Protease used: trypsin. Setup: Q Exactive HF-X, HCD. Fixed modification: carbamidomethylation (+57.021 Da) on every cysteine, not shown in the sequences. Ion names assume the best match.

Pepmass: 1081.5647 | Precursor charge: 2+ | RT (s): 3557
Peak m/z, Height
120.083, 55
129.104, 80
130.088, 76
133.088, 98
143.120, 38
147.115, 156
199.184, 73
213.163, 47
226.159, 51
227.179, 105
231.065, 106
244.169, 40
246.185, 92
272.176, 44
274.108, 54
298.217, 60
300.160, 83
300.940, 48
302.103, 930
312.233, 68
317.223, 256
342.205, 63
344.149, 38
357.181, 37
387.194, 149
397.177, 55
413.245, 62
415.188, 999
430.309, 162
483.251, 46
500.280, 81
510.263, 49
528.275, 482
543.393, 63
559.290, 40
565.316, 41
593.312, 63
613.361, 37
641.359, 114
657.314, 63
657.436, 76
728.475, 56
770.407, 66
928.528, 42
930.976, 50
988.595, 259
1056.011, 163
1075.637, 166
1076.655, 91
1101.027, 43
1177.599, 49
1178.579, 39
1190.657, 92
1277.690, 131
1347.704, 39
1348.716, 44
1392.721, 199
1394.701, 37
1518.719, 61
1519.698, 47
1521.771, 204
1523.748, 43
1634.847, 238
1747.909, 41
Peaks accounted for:
415.188: b4
302.103: b3
528.275: b5
988.595: y9
317.223: y3
1634.847: y15
1521.771: y14
1392.721: y13
1075.637: y10
430.309: y4
147.115: y1
387.194: a4
1277.690: y12
641.359: b6
231.065: b2
227.179: int(LI)
246.185: y2
1190.657: y11
300.160: int(DAL)
500.280: a5
129.104: y1-H2O
657.436: y6
130.088: y1-NH3
199.184: int(LI-CO)
770.407: b7
543.393: y5
413.245: int(DALI)
298.217: int(ALI)
728.475: y7
397.177: b4-H2O
274.108: a3
510.263: b5-H2O
613.361: a6
First choice: DDALILEDSDSPYANIIAVK (prob. 99%)
Modified residues: none; Elemental formula: C95H152N22O35; Theoretical neutral mass: 2161.0790 Da; Bonds covered: 17 of 19; Neutral mass: 2161.115 Da; Residues whose order the peaks leave open: P12-Y13